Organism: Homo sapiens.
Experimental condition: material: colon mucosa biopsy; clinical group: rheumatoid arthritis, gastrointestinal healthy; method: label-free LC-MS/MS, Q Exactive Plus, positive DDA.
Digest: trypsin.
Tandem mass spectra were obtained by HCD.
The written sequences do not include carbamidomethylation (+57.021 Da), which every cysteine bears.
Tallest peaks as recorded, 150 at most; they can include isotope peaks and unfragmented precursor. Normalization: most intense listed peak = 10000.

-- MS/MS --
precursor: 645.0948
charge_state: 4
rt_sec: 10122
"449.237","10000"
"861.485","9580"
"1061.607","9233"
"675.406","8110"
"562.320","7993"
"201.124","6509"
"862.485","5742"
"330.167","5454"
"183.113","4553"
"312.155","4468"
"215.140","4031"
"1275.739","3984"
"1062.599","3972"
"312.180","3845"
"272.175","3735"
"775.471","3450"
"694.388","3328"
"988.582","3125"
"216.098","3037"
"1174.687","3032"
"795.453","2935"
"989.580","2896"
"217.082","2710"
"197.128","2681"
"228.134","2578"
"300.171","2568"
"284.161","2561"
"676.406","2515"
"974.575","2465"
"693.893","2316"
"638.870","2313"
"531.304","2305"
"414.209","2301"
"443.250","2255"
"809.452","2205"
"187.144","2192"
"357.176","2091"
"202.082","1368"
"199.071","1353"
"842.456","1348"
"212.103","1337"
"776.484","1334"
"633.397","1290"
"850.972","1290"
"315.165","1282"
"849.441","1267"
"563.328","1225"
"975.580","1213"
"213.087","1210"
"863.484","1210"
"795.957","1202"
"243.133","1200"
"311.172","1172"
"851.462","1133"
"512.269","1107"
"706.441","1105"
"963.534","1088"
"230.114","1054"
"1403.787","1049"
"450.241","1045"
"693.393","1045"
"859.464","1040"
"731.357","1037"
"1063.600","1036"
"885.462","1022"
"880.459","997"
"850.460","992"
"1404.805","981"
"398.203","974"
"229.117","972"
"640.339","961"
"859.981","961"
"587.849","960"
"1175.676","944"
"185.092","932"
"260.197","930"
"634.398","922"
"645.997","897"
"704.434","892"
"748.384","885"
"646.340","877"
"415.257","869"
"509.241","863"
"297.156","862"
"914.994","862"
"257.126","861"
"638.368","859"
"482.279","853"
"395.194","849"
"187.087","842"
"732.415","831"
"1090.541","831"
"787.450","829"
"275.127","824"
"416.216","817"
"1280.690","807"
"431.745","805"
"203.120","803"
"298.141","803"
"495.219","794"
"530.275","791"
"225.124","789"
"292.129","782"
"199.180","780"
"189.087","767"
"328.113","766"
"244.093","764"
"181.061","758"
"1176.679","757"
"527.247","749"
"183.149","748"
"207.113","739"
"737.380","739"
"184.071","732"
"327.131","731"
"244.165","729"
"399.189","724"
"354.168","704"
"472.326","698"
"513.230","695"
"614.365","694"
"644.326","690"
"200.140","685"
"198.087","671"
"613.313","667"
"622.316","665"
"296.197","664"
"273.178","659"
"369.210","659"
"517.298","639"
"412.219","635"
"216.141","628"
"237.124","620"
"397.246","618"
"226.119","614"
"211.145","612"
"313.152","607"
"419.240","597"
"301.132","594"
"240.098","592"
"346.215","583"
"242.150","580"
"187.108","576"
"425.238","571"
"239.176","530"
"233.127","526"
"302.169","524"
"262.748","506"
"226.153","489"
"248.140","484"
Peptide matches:
1. LSELSNSQQSVQTLSLWLIHHR via the M+1 peak | 80%
2. LSELSNSQQ[Deamidated]SVQTLSLWLIHHR | 5%
Precursor neutral mass: 2576.350 Da (M+1 peak)
What each peak is (top candidate):
b2-H2O+: 183.113
int(SN-H2O): 184.071
int(SV): 187.108
int(TL-CO): 187.144
int(SE-CO): 189.087
int(TL-H2O): 197.128
int(SQ-H2O): 198.087
int(SE-H2O): 199.071
int(VQ-CO): 200.140
b2+: 201.124
int(SN): 202.082
int(QT-H2O): 212.103
int(TL): 215.140
int(SQ): 216.098
int(TL) 13C: 216.141
int(SE): 217.082
y3++: 225.124
int(VQ): 228.134
int(QT): 230.114
int(EL): 243.133
int(QQ): 257.126
int(LW-CO): 272.175
int(LW-CO) 13C: 273.178
int(HH): 275.127
int(LSN-H2O): 297.156
int(LW): 300.171
a3+: 302.169
b3-H2O+: 312.155
y2+: 312.180
int(LSN): 315.165
b3+: 330.167
a4+: 415.257
int(SVQT): 416.216
b4-H2O+: 425.238
b4+: 443.250
y3+: 449.237
y3+ 13C: 450.241
b5-H2O+: 512.269
b5+: 530.275
y8++: 531.304
y4+: 562.320
y4+ 13C: 563.328
y9++: 587.849
y10++: 638.368
y10++ 13C: 638.870
precursor-H2O++++: 640.339
y5+: 675.406
y5+ 13C: 676.406
y11-H2O++: 693.393
y11-NH3++: 693.893
b7+: 731.357
y13++: 795.453
y13++ 13C: 795.957
y14-H2O++: 850.460
y14-NH3++: 850.972
y14++: 859.464
y6+: 861.485
y6+ 13C: 862.485
y6+ 13C2: 863.484
y15-NH3++: 914.994
y7+: 974.575
y7+ 13C: 975.580
y8+: 1061.607
y9+: 1174.687
y10+: 1275.739
y11+: 1403.787